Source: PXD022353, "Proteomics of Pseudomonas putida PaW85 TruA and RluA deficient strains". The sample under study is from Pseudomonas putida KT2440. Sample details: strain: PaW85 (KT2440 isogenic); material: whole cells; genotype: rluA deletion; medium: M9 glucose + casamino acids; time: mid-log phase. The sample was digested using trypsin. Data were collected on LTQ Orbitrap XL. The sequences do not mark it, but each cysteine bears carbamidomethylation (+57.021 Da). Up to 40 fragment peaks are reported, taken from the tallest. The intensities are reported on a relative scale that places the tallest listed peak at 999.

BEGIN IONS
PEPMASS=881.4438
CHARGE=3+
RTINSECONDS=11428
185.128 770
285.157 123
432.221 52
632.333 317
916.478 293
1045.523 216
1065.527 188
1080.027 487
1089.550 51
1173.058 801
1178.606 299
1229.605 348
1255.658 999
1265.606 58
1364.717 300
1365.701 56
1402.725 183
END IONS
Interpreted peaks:
ion	m/z
y4	432.221
y6	632.333
y9	916.478
y10	1045.523
y12	1255.658
y13	1402.725
y20²⁺	1080.027
y22²⁺	1173.058
y23²⁺	1229.605
b2	185.128
int. GNL	285.157
Candidate peptides:
  IALGEGTEQFGHFPIEGNLSIAEGR (confidence 90%)
Chemical formula: C117H180N32O38
Calculated mass: 2641.3136 Da
Mass error: -1.5 ppm
From protein: Peptidoglycan-binding protein CsiV (PP_2147, Q88KZ2)
Organism: Pseudomonas putida